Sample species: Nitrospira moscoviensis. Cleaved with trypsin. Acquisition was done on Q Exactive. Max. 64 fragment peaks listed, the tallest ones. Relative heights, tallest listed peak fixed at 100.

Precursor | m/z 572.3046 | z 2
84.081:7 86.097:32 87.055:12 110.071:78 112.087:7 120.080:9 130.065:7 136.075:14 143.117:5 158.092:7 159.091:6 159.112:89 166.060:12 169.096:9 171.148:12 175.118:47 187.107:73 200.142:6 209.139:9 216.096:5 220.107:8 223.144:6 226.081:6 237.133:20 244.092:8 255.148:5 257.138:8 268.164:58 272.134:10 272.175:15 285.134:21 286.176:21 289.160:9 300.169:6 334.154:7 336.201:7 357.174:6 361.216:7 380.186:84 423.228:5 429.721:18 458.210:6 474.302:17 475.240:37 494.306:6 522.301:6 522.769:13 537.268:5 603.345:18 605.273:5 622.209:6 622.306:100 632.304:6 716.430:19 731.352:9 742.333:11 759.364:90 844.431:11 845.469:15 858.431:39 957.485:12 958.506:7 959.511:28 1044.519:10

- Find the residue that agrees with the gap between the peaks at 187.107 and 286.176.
  The difference is 99.069, which corresponds to valine (V), residue mass 99.068.

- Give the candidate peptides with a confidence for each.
  1) VSVVHFWNR (0.99)

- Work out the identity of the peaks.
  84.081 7 ?
86.097 32 ?
87.055 12 immonium N
110.071 78 immonium H
112.087 7 immonium R-NH3
120.080 9 immonium F
130.065 7 ?
136.075 14 ?
143.117 5 ?
158.092 7 y1-NH3
159.091 6 immonium W
159.112 89 a2
166.060 12 ?
169.096 9 b2-H2O
171.148 12 ?
175.118 47 y1
187.107 73 b2
200.142 6 ?
209.139 9 VH-CO internal
216.096 5 ?
220.107 8 ?
223.144 6 ?
226.081 6 ?
237.133 20 VH internal
244.092 8 ?
255.148 5 ?
257.138 8 HF-CO internal
268.164 58 b3-H2O
272.134 10 y2-NH3
272.175 15 ?
285.134 21 HF internal
286.176 21 b3
289.160 9 y2
300.169 6 ?
334.154 7 FW internal
336.201 7 VVH internal
357.174 6 ?
361.216 7 ?
380.186 84 y5++
423.228 5 ?
429.721 18 y6++
458.210 6 y3-NH3
474.302 17 ?
475.240 37 y3
494.306 6 a5
522.301 6 b5
522.769 13 y8++
537.268 5 ?
603.345 18 ?
605.273 5 ?
622.209 6 ?
622.306 100 y4
632.304 6 ?
716.430 19 ?
731.352 9 ?
742.333 11 y5-NH3
759.364 90 y5
844.431 11 ?
845.469 15 ?
858.431 39 y6
957.485 12 ?
958.506 7 ?
959.511 28 ?
1044.519 10 ?

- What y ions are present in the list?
  y1, y2, y3, y4, y5, y6 and y8.